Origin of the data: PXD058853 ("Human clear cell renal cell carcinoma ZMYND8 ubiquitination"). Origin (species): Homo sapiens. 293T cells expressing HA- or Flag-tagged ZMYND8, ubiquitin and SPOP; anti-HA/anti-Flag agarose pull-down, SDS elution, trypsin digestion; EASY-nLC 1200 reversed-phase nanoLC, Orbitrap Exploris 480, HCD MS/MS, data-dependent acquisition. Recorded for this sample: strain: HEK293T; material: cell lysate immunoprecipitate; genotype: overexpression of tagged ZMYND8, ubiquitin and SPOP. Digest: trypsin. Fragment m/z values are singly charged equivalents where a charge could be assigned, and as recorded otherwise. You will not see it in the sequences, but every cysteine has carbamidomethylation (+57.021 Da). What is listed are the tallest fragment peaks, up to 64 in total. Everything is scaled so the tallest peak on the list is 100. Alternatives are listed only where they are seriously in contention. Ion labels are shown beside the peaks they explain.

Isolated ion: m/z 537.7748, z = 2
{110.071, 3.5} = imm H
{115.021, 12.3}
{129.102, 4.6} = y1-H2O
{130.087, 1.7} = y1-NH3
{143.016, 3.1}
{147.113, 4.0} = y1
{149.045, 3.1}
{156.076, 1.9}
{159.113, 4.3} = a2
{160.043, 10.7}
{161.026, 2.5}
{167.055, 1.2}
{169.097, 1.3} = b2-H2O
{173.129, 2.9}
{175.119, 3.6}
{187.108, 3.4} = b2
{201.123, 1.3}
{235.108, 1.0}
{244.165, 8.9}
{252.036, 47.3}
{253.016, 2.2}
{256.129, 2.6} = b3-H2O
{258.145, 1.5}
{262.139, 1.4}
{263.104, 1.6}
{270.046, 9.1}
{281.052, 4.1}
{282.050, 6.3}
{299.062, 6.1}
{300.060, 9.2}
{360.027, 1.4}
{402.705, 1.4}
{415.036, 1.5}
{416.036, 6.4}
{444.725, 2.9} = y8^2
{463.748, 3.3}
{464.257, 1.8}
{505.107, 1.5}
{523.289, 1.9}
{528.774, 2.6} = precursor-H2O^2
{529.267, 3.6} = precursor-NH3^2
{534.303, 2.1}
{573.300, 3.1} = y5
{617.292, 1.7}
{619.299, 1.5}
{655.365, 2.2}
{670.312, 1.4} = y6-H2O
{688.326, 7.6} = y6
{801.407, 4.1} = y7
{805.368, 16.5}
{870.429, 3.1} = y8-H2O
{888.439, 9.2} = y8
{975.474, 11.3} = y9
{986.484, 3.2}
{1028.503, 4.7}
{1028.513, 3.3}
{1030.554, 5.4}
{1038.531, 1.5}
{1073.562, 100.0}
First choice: VSSLDTSTHK
Confidence: 0.99
Chemical formula: C44H75N13O18; Monoisotopic mass: 1073.5353 Da; Precursor mass error: -0.2 ppm; Bonds covered: 6 of 9; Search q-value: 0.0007; Source protein: ATP-dependent RNA helicase DDX50 (DDX50, Q9BQ39); Protein's organism: Homo sapiens